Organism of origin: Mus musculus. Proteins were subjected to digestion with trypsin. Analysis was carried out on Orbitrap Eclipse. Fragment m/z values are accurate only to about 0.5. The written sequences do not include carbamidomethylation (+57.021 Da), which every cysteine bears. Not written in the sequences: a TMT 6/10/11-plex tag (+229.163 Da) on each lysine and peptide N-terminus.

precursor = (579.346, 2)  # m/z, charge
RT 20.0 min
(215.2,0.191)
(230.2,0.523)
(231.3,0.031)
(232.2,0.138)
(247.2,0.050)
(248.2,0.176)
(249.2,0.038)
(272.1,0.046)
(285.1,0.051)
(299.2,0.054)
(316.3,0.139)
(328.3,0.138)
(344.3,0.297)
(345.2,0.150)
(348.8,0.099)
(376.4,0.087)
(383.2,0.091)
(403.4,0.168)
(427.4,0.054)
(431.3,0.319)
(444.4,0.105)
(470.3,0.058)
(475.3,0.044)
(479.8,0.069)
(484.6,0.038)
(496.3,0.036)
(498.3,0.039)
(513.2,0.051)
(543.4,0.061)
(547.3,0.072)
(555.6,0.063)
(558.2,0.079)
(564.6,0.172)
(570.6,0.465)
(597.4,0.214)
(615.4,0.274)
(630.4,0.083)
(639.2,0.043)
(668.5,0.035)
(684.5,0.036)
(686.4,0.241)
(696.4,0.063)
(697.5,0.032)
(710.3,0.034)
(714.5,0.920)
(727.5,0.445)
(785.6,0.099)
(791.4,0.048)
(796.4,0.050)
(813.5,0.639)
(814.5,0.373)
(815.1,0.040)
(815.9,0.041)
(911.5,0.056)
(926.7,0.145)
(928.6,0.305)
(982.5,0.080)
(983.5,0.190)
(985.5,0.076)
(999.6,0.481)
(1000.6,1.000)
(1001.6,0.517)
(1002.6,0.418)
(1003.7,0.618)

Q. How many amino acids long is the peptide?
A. Peptide length = 9 residues.

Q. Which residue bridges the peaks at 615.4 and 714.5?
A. The spacing of 99.1 matches valine (V), whose residue mass is 99.1.

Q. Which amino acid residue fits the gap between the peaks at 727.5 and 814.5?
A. The spacing comes out at 87.0. That corresponds to serine (S), residue mass 87.0.

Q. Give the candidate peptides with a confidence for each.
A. NSPSVVIGR (high)

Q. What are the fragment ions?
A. y2-NH3 at 215.2 | y2 at 232.2 | a1 at 316.3 | y3-NH3 at 328.3 | b1 at 344.3 | a2 at 403.4 | b2 at 431.3 | y4 at 444.4 | y5 at 543.4 | p-H2O²⁺ at 570.6 | b4-H2O at 597.4 | b4 at 615.4 | y6 at 630.4 | a5 at 686.4 | b5-H2O at 696.4 | b5 at 714.5 | y7 at 727.5 | b6 at 813.5 | y8 at 814.5 | b7 at 926.7 | b8 at 983.5

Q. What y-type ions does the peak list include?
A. y2, y4, y5, y6, y7 and y8.

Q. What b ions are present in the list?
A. b1, b2, b4, b5, b6, b7 and b8.